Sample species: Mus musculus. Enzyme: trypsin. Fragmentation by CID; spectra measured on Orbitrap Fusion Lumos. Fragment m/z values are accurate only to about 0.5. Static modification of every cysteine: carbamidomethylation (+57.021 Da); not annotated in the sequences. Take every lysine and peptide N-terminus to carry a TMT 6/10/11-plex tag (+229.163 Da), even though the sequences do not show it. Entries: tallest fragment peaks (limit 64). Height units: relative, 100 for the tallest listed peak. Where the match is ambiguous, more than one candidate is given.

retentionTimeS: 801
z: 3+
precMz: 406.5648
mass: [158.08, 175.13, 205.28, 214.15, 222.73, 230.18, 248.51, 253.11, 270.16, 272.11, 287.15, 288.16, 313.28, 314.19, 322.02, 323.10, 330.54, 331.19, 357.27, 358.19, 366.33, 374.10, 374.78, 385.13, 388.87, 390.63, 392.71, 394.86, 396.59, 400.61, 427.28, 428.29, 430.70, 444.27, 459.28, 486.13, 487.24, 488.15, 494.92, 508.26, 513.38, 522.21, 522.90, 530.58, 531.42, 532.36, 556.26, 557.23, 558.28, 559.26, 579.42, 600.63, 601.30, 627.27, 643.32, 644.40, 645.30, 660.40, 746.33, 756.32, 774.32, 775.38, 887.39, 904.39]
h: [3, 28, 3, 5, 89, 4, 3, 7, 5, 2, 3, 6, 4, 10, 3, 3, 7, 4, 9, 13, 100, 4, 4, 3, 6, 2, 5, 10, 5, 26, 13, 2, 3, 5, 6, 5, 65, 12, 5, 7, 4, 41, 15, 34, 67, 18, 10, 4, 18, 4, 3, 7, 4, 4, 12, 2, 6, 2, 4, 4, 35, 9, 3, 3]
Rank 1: QEASELRR [near certain, 99%]
Mods: only the fixed ones
Chemical formula: C47[13C]4H89N16[15N]O17
Calculated monoisotopic mass: 1216.6727 Da
Share of listed intensity explained: 67%
Backbone bonds with an ion: 7 of 7
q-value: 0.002
Protein: Rootletin (Crocc, Q8CJ40)
Protein's organism: Mus musculus
Measured neutral mass: 1216.673 Da
Assignments: y1-NH3 158.08, y1 175.13, y3++ 222.73, y4++ 287.15, y2-NH3 or b4-H2O++ 314.19, b4++ 323.10, y2 331.19, y6-H2O++ 357.27, b1 358.19, y6++ 366.33, precursor-H2O+++ 400.61, y3-NH3 427.28, y3-NH3 13C 428.29, y7++ 430.70, a2 459.28, b2 487.24, b2 13C 488.15, b7++ 522.21, y4-NH3 556.26, y4-NH3 13C 557.23, b3 558.28, b3 13C 559.26, b4-H2O 627.27, y5-NH3 643.32, y5-NH3 13C 644.40, b4 645.30, y5 660.40, b5-H2O 756.32, b5 774.32, b5 13C 775.38, b6 887.39